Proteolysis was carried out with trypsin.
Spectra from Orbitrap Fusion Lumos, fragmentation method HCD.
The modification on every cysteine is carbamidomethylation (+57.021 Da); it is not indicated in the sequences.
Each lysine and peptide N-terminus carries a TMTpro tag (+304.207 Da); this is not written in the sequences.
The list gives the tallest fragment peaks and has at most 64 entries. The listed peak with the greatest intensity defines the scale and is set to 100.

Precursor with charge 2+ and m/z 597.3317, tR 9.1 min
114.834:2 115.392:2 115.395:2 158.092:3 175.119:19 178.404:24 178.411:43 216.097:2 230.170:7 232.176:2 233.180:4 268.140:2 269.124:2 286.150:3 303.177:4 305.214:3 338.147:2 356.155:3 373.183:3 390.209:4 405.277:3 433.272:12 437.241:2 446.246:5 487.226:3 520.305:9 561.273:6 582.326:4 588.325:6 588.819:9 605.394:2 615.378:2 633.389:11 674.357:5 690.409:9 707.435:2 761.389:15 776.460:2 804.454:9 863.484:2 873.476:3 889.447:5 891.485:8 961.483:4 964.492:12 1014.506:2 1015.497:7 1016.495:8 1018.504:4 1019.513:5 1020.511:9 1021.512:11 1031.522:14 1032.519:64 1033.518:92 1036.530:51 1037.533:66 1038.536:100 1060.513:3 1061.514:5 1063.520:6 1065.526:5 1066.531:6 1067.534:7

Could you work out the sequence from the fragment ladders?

Precursor m/z = 597.3317, charge = 2+, neutral mass = 1192.649 Da.

Series: y; read from: C-terminus; start: water plus a proton (19.018):
y1 175.119: +156.101 = R
y2 303.177: +128.058 = Q
y3 390.209: +87.032 = S
y5 561.273: +171.064 = a mass that would fit G + N
y6 674.357: +113.084 = L/I
y7 761.389: +87.032 = S
Between the last y ion and the whole peptide (MH+): 432.27 = Q with the terminal +304.21

b series (read from the N-terminus; start 1.007, a proton):
b1 433.272: +432.265 = Q with the terminal +304.21
b2 520.305: +87.033 = S
b3 633.389: +113.084 = L/I
b4 690.409: +57.020 = G
b5 804.454: +114.045 = N
b6 891.485: +87.031 = S
From the last b ion to the whole peptide (MH+, less water): 284.16 = a mass that would fit Q + R

This spectrum was matched to QSLGNSQR, which has a computed mass of 1192.648 Da. Note that the steps do not separate L from I.

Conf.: 0.99
Matched peaks:
158.092 y1-NH3
175.119 y1
286.150 y2-NH3
303.177 y2
305.214 cleaved tag
373.183 y3-NH3
390.209 y3
405.277 a1
433.272 b1
487.226 y4-NH3
520.305 b2
561.273 y5
588.325 parent-H2O^2
588.819 parent-NH3^2
605.394 a3
615.378 b3-H2O
633.389 b3
674.357 y6
690.409 b4
761.389 y7
776.460 a5
804.454 b5
863.484 a6
873.476 b6-H2O
891.485 b6